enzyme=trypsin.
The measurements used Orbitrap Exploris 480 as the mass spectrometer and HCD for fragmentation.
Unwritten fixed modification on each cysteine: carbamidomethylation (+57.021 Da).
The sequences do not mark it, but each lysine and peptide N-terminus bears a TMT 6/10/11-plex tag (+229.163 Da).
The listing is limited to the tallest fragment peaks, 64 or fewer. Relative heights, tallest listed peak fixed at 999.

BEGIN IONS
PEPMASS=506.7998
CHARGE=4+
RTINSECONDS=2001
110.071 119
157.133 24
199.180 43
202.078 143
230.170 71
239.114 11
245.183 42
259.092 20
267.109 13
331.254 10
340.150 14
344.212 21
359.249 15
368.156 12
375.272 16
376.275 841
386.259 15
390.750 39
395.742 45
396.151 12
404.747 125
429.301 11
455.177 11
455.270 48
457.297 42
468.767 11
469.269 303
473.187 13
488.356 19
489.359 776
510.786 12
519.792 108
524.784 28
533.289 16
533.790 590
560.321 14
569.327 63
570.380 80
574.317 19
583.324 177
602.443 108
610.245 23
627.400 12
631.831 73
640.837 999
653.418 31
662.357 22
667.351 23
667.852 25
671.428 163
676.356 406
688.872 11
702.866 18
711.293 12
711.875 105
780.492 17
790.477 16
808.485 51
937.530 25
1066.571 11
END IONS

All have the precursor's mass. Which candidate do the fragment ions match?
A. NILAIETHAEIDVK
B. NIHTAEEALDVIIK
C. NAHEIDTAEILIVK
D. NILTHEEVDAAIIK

Answer: D (NILTHEEVDAAIIK). Looking at matched b and y ions, we get 4 for A, 7 for B, 2 for C and 18 for D.

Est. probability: 99%
Matched peaks: immonium H at 110.07 | whole tag at 230.17 | int TH at 239.11 | y2++ at 245.18 | int EE at 259.09 | int HE at 267.11 | b1 at 344.21 | y1-NH3 at 359.25 | int THE at 368.16 | y1 at 376.28 | b5-H2O++ at 395.74 | int HEE at 396.15 | b5++ at 404.75 | a2 at 429.30 | b2 at 457.30 | b6++ at 469.27 | int EEVD at 473.19 | y2 at 489.36 | b7-H2O++ at 524.78 | b7++ at 533.79 | b3 at 570.38 | b8-H2O++ at 574.32 | b8++ at 583.32 | y3 at 602.44 | b9-H2O++ at 631.83 | b9++ at 640.84 | b4-H2O at 653.42 | b10-H2O++ at 667.35 | b10-H2O++ 13C at 667.85 | b4 at 671.43 | b10++ at 676.36 | b11-H2O++ at 702.87 | b11++ at 711.88 | a5 at 780.49 | b5-H2O at 790.48 | b5 at 808.49 | b6 at 937.53 | b7 at 1066.57